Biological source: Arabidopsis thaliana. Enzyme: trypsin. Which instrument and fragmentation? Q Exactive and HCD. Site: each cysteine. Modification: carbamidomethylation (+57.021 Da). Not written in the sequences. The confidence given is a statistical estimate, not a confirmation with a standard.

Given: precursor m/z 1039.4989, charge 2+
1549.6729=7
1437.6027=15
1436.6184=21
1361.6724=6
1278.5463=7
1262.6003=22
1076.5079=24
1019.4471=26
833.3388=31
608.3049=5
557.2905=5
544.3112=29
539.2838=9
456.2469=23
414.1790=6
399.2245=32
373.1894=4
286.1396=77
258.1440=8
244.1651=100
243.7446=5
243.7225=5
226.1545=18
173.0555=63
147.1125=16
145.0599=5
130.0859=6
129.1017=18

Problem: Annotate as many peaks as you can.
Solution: [(147.1125, "y1 +K"), (244.1651, "y2 +P"), (544.3112, "y5 +GKD"), (1076.5079, "y10"), (1262.6003, "y12 +SV"), (1361.6724, "y13 +V"), (173.0555, "b1 +(carb)-E"), (286.1396, "b2 +I"), (399.2245, "b3 +L"), (456.2469, "b4 +G"), (557.2905, "b5 +T"), (129.1017, "y1-H2O"), (130.0859, "y1-NH3"), (226.1545, "y2-H2O"), (539.2838, "b5-H2O"), (145.0599, "a1"), (258.1440, "a2")]

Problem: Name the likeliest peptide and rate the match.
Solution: (carb)-EILGTCVSVGCTVDGKDPK
Confidence in the match: fairly high, 90%
Not ruled out: n/a

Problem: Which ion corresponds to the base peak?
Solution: Ion y2 is the peak at m/z 244.1651: the last 2 residues (PK), charge 1+.

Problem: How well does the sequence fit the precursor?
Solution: The calculated m/z comes out at 1039.4983, for an error of +0.6 ppm.